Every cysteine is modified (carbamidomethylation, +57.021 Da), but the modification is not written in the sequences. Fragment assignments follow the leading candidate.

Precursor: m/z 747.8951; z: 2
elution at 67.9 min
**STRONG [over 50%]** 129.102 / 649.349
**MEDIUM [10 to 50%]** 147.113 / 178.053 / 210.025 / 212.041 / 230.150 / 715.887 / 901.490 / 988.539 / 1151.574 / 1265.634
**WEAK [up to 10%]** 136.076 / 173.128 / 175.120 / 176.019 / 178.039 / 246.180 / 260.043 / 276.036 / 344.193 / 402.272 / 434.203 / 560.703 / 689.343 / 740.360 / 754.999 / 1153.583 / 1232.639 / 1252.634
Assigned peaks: 129.102 y_1-H2O; 136.076 imm(Y); 147.113 y_1; 230.150 b_2; 246.180 y_2; 344.193 b_3; 402.272 y_4; 901.490 y_9; 988.539 y_10; 1151.574 y_11; 1265.634 y_12
Rank 1: TKNYSGAELEGVVK (near certain)
Chemical formula: C65H107N17O23
Calculated mass: 1493.7726 Da
Matched intensity: 40%
Neutral mass: 1493.776 Da

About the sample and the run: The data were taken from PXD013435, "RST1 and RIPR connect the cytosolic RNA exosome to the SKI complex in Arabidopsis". organism=Arabidopsis thaliana. Co-immunoprecipitation proteomics in Arabidopsis flower buds to identify partners of the cytosolic RNA exosome. GFP-tagged RST1, RIPR, RRP41, RRP45B/CER7 and RRP45A were used as baits, compared with control IPs (wild type or free GFP with anti-GFP antibodies, and anti-HA IPs). Sample conditions: strain: Col-0; material: flower buds. The sample was digested using trypsin. MS/MS acquired on Q Exactive.